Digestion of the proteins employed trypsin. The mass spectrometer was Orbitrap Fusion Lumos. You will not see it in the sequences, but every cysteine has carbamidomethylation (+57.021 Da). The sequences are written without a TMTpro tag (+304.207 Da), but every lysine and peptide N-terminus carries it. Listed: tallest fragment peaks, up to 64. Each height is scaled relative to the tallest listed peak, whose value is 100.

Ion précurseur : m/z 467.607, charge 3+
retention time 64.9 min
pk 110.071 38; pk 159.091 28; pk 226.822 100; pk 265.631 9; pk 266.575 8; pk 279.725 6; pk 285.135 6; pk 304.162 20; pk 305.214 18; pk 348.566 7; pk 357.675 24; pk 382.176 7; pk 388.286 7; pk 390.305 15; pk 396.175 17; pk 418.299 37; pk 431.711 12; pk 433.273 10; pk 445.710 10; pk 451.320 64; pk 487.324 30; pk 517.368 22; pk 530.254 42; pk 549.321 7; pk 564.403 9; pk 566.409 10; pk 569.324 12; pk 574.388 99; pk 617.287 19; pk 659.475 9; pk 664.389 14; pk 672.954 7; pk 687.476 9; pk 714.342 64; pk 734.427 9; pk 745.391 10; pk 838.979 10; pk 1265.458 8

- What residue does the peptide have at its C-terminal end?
  Residue: arginine (R).

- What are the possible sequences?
  LVGIPSPEER
Confidence in the match: very high, 99%

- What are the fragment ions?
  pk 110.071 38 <?>; pk 159.091 28 <?>; pk 226.822 100 <?>; pk 265.631 9 <y4(2+)>; pk 266.575 8 <?>; pk 279.725 6 <?>; pk 285.135 6 <?>; pk 304.162 20 <y2>; pk 305.214 18 <cleaved tag>; pk 348.566 7 <?>; pk 357.675 24 <y6(2+)>; pk 382.176 7 <?>; pk 388.286 7 <?>; pk 390.305 15 <a1>; pk 396.175 17 <?>; pk 418.299 37 <b1>; pk 431.711 12 <?>; pk 433.273 10 <?>; pk 445.710 10 <?>; pk 451.320 64 <?>; pk 487.324 30 <?>; pk 517.368 22 <b2>; pk 530.254 42 <y4>; pk 549.321 7 <?>; pk 564.403 9 <?>; pk 566.409 10 <?>; pk 569.324 12 <?>; pk 574.388 99 <b3>; pk 617.287 19 <y5>; pk 659.475 9 <a4>; pk 664.389 14 <?>; pk 672.954 7 <?>; pk 687.476 9 <b4>; pk 714.342 64 <y6>; pk 734.427 9 <?>; pk 745.391 10 <?>; pk 838.979 10 <?>; pk 1265.458 8 <?>

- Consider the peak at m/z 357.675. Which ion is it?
  m/z 357.675 corresponds to y6(2+), i.e. the last 6 residues (PSPEER), charge 2+.

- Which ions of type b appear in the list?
  b1, b2, b3 and b4.

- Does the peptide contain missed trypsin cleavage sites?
  No.

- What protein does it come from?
  Putative oligopeptide transport system ATP-binding protein (appD, Q6ML33), residues 140 to 149.